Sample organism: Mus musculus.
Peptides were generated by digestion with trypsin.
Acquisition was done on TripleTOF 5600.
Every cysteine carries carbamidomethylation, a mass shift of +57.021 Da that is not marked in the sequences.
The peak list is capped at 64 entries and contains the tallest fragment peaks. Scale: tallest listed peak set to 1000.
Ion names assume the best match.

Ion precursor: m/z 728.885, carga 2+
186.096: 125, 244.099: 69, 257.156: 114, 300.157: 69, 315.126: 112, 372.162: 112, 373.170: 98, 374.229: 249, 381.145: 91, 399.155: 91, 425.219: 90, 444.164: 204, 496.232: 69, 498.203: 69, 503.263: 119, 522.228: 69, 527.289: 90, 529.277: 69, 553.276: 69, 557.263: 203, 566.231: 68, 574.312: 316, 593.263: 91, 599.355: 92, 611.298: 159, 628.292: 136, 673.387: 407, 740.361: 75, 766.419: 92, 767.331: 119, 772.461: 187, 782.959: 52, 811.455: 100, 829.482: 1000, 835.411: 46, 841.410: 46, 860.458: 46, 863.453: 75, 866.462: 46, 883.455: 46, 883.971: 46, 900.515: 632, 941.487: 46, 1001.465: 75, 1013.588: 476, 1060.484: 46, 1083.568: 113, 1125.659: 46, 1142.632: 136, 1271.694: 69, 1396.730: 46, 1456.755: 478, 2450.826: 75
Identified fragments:
ion	m/z
y5	574.312
y6	673.387
y7	772.461
y8	829.482
y9	900.515
y10	1013.588
y11	1142.632
y12	1271.694
b3	315.126
b4	444.164
b5	557.263
b6	628.292
b9	883.455
y8-H2O	811.455
prec	1456.755
internal VAE	300.157
Proposed peptide: ANEELAGVVAEVQK (0.99)
PTMs: none
Theoretical neutral mass: 1455.7569 Da
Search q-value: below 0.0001
Protein's organism: Mus musculus
Precursor neutral mass: 1455.755 Da
Order not fixed by the main ion series: A1-N2, A10-K14